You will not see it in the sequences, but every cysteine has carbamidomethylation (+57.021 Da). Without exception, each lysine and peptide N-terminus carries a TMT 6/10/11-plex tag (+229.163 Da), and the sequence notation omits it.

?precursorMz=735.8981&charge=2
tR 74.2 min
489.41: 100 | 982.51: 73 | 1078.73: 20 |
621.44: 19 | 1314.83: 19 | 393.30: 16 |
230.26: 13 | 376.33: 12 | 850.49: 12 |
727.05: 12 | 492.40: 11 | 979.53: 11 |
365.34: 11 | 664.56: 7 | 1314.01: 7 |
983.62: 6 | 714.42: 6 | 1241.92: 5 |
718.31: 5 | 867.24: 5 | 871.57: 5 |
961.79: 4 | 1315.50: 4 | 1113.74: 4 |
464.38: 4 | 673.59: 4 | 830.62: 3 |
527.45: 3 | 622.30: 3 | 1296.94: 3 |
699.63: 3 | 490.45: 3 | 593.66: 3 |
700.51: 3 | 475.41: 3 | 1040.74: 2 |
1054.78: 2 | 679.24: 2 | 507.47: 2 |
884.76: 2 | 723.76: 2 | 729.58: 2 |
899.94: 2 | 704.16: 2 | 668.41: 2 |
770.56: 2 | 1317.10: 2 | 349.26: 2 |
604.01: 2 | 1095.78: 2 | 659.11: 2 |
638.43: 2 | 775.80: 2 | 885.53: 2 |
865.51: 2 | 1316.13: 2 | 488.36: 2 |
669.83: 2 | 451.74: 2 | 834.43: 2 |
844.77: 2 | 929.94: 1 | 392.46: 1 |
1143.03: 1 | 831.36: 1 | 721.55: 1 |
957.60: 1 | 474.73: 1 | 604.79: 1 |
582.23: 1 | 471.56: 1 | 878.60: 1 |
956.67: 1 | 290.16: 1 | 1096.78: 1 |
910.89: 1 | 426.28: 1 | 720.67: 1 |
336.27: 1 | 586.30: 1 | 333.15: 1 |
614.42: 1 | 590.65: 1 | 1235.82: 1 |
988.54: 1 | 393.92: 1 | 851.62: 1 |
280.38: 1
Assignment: YVEDMDLK
Match confidence: firm
Modifications: only the fixed ones
Explained intensity: 61%
Cleavages seen: 5 of 7
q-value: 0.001
Protein: Murinoglobulin-2 (Mug2, P28666)
Stretches of unproven order: D4-D6
Interpreted peaks: 376.33 y1 +K; 489.41 y2 +L; 850.49 y5 +DMD; 979.53 y6 +E; 1078.73 y7 +V; 393.30 b1 +Y; 492.40 b2 +V; 621.44 b3 +E; 982.51 b6 +DMD; 365.34 a1; 464.38 a2; 727.05 parent-H2O++; 622.30 b3 isotope; 851.62 y5 isotope; 983.62 b6 isotope

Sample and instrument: The sample comes from Mus musculus. Experimental condition: strain: Diversity Outbred; material: heart; mixed in run: 10 mice of ages 6, 12 and 18 months, both sexes. enzyme=trypsin. For these measurements the instrument was Orbitrap Fusion and fragmentation was done by CID. Fragment masses are of low resolution, good to about 0.5 m/z.